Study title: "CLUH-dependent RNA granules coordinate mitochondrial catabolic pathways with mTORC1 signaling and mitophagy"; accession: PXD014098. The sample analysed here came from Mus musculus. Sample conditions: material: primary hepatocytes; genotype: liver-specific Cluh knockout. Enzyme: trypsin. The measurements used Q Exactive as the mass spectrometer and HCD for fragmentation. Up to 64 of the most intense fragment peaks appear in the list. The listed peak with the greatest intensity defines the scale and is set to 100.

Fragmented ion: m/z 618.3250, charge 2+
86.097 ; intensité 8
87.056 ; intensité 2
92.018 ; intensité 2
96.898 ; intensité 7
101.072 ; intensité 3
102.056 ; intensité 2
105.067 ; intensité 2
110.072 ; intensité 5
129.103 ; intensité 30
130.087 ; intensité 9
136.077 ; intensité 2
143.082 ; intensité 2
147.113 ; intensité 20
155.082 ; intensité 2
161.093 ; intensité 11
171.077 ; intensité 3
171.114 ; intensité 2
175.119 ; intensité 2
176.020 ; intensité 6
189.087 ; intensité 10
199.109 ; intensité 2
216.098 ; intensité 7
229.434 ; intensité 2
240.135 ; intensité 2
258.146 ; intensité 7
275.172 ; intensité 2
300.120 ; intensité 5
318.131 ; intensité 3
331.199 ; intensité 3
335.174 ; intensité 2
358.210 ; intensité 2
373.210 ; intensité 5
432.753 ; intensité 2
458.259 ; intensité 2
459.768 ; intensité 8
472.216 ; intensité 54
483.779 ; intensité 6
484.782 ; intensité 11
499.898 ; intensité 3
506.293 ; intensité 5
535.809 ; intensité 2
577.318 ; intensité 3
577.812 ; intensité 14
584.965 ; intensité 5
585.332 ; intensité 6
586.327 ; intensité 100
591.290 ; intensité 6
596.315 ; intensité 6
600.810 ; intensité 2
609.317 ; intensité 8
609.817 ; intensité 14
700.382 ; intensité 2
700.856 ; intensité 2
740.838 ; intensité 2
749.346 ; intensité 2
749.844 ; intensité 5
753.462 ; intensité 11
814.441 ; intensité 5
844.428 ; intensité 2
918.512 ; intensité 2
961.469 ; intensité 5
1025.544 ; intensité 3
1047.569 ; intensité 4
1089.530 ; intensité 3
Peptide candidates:
* TSELRLNM[Oxidation]QK | 0.99
Chemical formula: C50H90N16O18S
Calculated monoisotopic mass: 1234.6340 Da
Precursor error: +1.2 ppm
Share of listed intensity explained: 56%
Bond coverage: 5 of 9
Annotated peaks: 86.10 -> immonium L/I | 87.06 -> immonium N | 101.07 -> immonium Q | 102.06 -> immonium E | 129.10 -> y1-H2O | 130.09 -> y1-NH3 | 147.11 -> y1 | 161.09 -> a2 | 171.08 -> b2-H2O | 189.09 -> b2 | 258.15 -> y2-NH3 | 275.17 -> y2 | 300.12 -> b3-H2O | 318.13 -> b3 | 358.21 -> y3-CH4SO | 459.77 -> y7²⁺ | 586.33 -> precursor-CH4SO²⁺ | 609.32 -> precursor-H2O²⁺ | 609.82 -> precursor-NH3²⁺ | 814.44 -> b7 | 918.51 -> y7 | 961.47 -> b8 | 1025.54 -> b9-CH4SO | 1047.57 -> y8 | 1089.53 -> b9